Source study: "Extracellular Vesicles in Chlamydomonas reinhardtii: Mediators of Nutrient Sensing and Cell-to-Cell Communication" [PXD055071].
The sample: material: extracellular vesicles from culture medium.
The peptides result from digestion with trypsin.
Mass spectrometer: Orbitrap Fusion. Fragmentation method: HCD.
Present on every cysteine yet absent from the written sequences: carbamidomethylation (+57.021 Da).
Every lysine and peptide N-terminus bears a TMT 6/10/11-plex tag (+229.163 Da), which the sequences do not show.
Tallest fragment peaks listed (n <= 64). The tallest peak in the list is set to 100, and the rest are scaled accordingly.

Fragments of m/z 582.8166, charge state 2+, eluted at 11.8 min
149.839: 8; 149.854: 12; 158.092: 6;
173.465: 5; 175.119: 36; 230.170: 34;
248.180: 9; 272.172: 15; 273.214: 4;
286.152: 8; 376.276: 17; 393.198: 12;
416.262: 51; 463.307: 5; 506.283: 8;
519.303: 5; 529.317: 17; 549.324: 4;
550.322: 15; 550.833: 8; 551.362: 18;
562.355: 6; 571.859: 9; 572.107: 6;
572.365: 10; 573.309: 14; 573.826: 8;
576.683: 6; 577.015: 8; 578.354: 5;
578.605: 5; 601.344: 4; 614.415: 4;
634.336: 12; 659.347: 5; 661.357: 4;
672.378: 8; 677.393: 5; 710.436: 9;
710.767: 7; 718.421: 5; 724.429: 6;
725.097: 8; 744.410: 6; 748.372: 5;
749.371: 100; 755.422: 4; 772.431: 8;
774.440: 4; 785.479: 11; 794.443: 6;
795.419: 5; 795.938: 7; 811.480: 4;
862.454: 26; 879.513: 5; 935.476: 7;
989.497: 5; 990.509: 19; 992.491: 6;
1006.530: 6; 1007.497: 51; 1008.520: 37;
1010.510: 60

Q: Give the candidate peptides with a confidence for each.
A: M[+31.9898]LQDIQR (strong)

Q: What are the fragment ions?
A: {"y1-NH3": 158.092, "y1": 175.119, "tag ion": 230.170, "y2-NH3": 286.152, "b1": 393.198, "y3": 416.262, "b2": 506.283, "b3": 634.336, "y5": 659.347, "b4": 749.371, "y6": 772.431, "b5": 862.454, "b6": 990.509}

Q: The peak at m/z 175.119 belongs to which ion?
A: The signal at m/z 175.119 corresponds to y1, namely the last residue (R), charge 1+.